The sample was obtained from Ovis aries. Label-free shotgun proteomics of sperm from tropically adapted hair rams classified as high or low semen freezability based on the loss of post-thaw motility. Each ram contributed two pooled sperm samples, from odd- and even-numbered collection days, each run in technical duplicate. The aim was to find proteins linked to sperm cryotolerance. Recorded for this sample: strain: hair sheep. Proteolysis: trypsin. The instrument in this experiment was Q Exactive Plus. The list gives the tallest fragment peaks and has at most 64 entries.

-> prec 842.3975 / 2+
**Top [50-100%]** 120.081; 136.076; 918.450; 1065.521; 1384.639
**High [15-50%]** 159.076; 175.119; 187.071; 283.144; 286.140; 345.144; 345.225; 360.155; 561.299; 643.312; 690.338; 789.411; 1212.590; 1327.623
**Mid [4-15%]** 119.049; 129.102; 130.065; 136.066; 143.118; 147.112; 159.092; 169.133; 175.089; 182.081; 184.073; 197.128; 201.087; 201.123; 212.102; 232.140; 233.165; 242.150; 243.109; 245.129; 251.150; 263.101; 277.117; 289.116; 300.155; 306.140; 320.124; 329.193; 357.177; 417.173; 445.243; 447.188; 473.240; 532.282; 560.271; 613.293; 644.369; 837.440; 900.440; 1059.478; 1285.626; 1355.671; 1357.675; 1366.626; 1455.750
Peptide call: DALGDFFEVESELGR
Match confidence: high
PTMs: none
Elemental formula: C74H110N18O27
Precursor error: +1.0 ppm
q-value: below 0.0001
Measured neutral mass: 1682.780 Da
Order not fixed by the main ion series: D1-A2, S11-E12
Assignments: 120.081 imm. F, 159.076 a2, 175.119 y1, 187.071 b2, 232.140 y2, 242.150 int(ALG), 263.101 int(DF), 277.117 int(FE), 286.140 int(LGD), 300.155 b3, 320.124 int(GDF), 345.225 y3, 357.177 b4, 561.299 y5, 690.338 y6, 789.411 y7, 900.440 y8-H2O, 918.450 y8, 1065.521 y9, 1212.590 y10, 1327.623 y11, 1366.626 y12-H2O, 1384.639 y12